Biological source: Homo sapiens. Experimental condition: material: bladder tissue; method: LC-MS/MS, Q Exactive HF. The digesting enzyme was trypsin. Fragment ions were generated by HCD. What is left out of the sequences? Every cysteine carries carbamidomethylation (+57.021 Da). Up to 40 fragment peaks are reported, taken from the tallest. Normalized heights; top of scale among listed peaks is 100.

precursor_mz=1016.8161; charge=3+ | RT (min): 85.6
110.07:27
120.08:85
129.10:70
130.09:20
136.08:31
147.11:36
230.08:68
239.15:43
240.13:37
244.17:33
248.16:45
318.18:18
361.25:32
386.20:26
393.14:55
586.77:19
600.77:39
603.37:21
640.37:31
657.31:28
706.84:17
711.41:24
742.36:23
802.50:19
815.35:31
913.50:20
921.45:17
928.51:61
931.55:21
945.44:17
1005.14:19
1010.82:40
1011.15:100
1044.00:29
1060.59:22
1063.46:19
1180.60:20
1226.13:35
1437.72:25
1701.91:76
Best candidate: QKEFTDNVSSAFEQDDFEEAKEILTK
Conf.: very likely
Monoisotopic mass: 3047.4248 Da
Precursor mass error: +0.6 ppm
Backbone bonds with an ion: 11 of 25
Protein: Iron-sulfur cluster co-chaperone protein HscB (HSCB, Q8IWL3)
Protein positions: 192-217
Taxon: Homo sapiens
Precursor neutral mass: 3047.426 Da
Residues whose order the peaks leave open: Q1-E3, F4-V8, S9-A11, F12-Q14, D15-F17, A20-K21, E22-I23
Assignments: 147.11 = y1 +K; 248.16 = y2 +T; 361.25 = y3 +L; 603.37 = y5 +EI; 802.50 = y7 +AK; 931.55 = y8 +E; 1060.59 = y9 +E; 1437.72 = y12 +DDF; 921.45 = y15++ +FEQ; 1044.00 = y18++ +SSA; 386.20 = b3 +QKE; 129.10 = y1-H2O; 130.09 = y1-NH3; 239.15 = b2-H2O; 240.13 = b2-NH3; 945.44 = b8-NH3; 1010.82 = p-H2O+++; 1011.15 = p-NH3+++; 230.08 = internal DN; 120.08 = immonium F